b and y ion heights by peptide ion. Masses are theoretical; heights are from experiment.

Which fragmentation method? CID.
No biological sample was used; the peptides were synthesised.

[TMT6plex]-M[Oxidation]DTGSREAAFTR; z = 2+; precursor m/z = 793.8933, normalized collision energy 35
492.233 333 b2
548.281 999 y10^2
565.309 333 y5
1095.554 666 y10

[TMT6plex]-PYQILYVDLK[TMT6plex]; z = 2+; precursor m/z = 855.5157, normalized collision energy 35
376.276 964 y1
489.360 792 y2
490.286 276 b2
604.387 207 y3
618.345 379 b3
692.408 34 y9^2
703.455 207 y4
731.429 310 b4
844.513 172 b5
866.518 138 y5
979.603 276 y6
1007.576 172 b6
1092.687 999 y7
1106.645 172 b7
1220.745 138 y8
1221.672 586 b8
1334.756 138 b9

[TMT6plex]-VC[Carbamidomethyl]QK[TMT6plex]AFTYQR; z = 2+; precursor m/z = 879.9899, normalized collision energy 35
303.178 30 y2
329.239 190 b1
357.682 30 y5^2
393.201 40 y6^2
466.241 390 y3
489.269 160 b2
523.315 20 b5^2
567.289 380 y4
571.830 80 y7^2
596.849 100 b6^2
617.328 100 b3
635.859 150 y8^2
647.373 739 b7^2
714.357 699 y5
715.874 749 y9^2
728.905 310 b8^2
785.394 789 y6
792.934 969 b9^2
974.586 390 b4
1045.623 460 b5
1142.652 390 y7
1192.691 470 b6
1270.711 140 y8
1293.739 330 b7
1430.741 899 y9
1456.802 270 b8
1584.861 999 b9

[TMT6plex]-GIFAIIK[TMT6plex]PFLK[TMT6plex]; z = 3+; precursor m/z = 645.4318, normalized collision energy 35
245.184 10 y2^2
287.192 50 b1
376.276 340 y1
400.276 70 b2
489.360 120 y2
545.873 190 y5^2
547.344 150 b3
601.407 999 b7^2
602.415 509 y6^2
618.381 140 b4
636.428 300 y3
658.957 80 y7^2
694.476 160 y8^2
723.468 180 b9^2
731.465 120 b5
733.481 569 y4
768.010 210 y9^2
780.010 90 b10^2
824.552 50 y10^2
844.549 100 b6
1090.739 20 y5
1201.807 10 b7

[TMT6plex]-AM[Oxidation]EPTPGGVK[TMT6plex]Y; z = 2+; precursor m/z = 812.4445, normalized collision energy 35
301.207 111 b1
539.339 222 y2
577.285 333 b3
721.908 444 b10^2
775.386 111 b5
849.503 666 y6
1047.604 999 y8

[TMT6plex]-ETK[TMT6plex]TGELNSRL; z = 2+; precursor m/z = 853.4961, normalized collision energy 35
359.213 60 b1
375.235 20 y3
460.260 20 b2
488.297 20 b5^2
489.278 100 y4
552.819 80 b6^2
602.362 340 y5
609.361 70 b7^2
623.869 40 y9^2
666.382 130 b8^2
674.393 450 y10^2
709.898 80 b9^2
731.405 20 y6
788.426 999 y7
817.518 100 b3
889.474 130 y8
918.566 50 b4
975.588 40 b5
1104.630 390 b6
1217.714 50 b7
1246.732 50 y9
1331.757 60 b8
1347.779 140 y10
1418.789 40 b9

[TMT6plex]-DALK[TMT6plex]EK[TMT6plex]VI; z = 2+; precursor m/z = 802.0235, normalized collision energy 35
345.197 90 b1
416.234 30 b2
508.313 40 b5^2
529.318 30 b3
537.868 30 y5^2
588.428 110 y3
594.410 10 y6^2
629.929 999 y7^2
686.942 300 b6^2
717.471 60 y4
736.476 320 b7^2
886.576 60 b4
1015.619 110 b5
1074.729 60 y5
1187.813 30 y6
1258.850 70 y7

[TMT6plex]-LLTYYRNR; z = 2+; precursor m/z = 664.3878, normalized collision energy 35
289.162 263 y2
343.254 736 b1
436.722 53 y6^2
456.338 736 b2
493.264 158 y7^2
520.311 526 b6^2
557.386 526 b3
577.332 999 b7^2
608.326 683 y4
720.449 315 b4
771.390 315 y5
872.437 473 y6
883.513 421 b5
985.521 368 y7
1039.614 210 b6
1153.657 736 b7

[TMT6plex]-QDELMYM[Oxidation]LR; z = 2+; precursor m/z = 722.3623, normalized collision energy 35
473.256 999 b2
602.298 250 b3
846.423 500 b5
971.469 500 y7

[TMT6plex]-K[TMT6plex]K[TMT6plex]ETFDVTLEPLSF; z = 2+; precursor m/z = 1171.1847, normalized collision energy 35
463.255 50 y4
587.428 20 b1
705.382 10 y6
768.474 110 b7^2
818.997 230 b8^2
875.540 290 b9^2
905.498 10 y8
940.061 999 b10^2
944.686 10 b2
988.587 100 b11^2
1045.129 140 b12^2
1073.729 50 b3
1088.645 150 b13^2
1321.845 20 b5
1436.872 110 b6
1535.940 50 b7
1636.988 20 b8
1750.072 40 b9
1879.114 120 b10

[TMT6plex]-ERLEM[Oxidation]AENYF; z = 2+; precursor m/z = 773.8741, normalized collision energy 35
329.150 50 y2
359.213 40 b1
443.193 10 y3
452.742 30 b5^2
488.260 40 b6^2
515.314 40 b2
552.781 210 b7^2
609.803 500 b8^2
628.398 40 b3
643.272 10 y5
691.335 999 b9^2
757.441 160 b4
904.476 30 b5
975.513 40 b6
1104.556 110 b7
1188.535 30 y9
1218.599 100 b8
1381.662 10 b9